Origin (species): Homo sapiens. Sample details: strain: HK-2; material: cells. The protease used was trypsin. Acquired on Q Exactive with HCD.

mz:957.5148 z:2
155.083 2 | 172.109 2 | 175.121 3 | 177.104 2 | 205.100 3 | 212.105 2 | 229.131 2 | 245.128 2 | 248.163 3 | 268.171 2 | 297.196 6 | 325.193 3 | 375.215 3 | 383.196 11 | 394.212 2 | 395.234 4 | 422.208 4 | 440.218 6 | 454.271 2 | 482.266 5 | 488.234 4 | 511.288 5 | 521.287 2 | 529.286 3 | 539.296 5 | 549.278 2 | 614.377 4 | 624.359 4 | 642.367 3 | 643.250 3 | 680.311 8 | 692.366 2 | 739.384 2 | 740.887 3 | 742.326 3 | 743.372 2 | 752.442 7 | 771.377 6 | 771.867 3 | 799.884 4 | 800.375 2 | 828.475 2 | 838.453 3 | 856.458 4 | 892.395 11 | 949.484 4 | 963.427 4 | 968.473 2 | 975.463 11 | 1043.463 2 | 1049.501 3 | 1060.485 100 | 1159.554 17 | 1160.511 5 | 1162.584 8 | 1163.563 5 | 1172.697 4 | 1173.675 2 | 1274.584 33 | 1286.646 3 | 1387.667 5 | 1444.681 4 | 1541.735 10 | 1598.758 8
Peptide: SSEAMHVGHLIPFIFTK
Estimated confidence: leaning, 75%
Labelled peaks: 248.163: y2, 395.234: y3, 742.326: b7, 752.442: y6, 1049.501: b10, 1162.584: b11, 1172.697: y10